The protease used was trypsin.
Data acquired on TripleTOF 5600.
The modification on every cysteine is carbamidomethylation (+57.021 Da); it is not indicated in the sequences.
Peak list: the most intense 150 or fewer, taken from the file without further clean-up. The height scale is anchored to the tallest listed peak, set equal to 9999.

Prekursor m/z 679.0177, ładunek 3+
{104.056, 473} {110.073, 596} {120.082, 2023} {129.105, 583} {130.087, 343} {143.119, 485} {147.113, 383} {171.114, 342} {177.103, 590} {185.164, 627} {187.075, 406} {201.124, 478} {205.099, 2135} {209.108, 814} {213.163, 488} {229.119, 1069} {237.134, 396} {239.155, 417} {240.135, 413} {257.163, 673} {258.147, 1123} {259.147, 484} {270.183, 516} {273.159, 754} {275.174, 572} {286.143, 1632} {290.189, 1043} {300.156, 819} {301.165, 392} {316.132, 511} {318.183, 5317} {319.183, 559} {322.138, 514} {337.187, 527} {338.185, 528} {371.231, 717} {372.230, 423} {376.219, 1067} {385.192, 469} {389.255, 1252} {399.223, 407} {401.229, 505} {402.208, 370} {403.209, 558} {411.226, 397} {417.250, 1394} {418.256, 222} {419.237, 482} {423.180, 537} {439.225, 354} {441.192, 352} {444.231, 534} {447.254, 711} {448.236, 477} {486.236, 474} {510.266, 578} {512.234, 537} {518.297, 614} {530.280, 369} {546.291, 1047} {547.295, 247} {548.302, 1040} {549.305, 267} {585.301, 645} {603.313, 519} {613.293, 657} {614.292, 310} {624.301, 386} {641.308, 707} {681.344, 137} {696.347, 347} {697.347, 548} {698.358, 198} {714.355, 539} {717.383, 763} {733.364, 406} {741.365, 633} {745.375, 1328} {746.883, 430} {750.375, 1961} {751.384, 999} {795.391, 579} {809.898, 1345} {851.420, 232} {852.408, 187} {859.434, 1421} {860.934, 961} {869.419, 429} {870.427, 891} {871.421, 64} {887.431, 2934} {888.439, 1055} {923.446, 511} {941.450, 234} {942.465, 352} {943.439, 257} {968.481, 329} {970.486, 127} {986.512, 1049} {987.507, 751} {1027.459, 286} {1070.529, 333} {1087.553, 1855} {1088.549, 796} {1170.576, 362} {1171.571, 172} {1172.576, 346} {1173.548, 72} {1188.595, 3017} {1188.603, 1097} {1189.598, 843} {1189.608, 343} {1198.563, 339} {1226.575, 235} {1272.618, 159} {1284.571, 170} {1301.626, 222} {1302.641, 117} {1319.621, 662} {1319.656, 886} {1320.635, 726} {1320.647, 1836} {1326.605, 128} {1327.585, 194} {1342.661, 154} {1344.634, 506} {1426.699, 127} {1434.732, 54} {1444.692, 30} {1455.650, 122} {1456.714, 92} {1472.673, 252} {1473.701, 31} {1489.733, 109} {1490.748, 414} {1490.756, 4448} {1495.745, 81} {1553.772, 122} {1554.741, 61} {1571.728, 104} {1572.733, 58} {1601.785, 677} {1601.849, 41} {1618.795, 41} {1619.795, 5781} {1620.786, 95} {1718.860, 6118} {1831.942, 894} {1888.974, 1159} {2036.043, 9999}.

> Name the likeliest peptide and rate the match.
{"FGIVEGLMTTVHAMTATQK": "99%"}

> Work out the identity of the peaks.
110.073 [H immonium] | 120.082 [F immonium] | 130.087 [y1-NH3] | 147.113 [y1] | 177.103 [a2] | 205.099 [b2] | 257.163 [y2-H2O] | 258.147 [y2-NH3] | 270.183 [GIV internal] | 275.174 [y2] | 290.189 [a3] | 300.156 [EGL internal] | 318.183 [b3] | 319.183 [b3 isotope] | 376.219 [y3] | 389.255 [a4] | 399.223 [GIVE internal] | 417.250 [b4] | 418.256 [b4 isotope] | 441.192 [HAMT internal] | 444.231 [y8++] | 447.254 [y4] | 518.297 [a5] | 546.291 [b5] | 547.295 [b5 isotope] | 548.302 [y5] | 549.305 [y5 isotope] | 585.301 [b6-H2O] | 603.313 [b6] | 733.364 [y7-NH3] | 745.375 [y14++] | 750.375 [y7] | 751.384 [y7 isotope] | 809.898 [y15++] | 859.434 [y16++] | 869.419 [y8-H2O] | 870.427 [y8-NH3] | 887.431 [y8] | 888.439 [y8 isotope] | 968.481 [y9-H2O] | 986.512 [y9] | 987.507 [y9 isotope] | 1070.529 [y10-NH3] | 1087.553 [y10] | 1088.549 [y10 isotope] | 1170.576 [y11-H2O] | 1171.571 [y11-H2O isotope] | 1188.603 [y11] | 1189.598 [y11 isotope] | 1189.608 [y11 isotope] | 1301.626 [y12-H2O] | 1319.656 [y12] | 1489.733 [y14] | 1601.785 [y15-NH3] | 1618.795 [y15]

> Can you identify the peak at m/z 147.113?
That's y1 at m/z 147.113, in other words the last residue (K), charge 1+.

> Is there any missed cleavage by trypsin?
None present.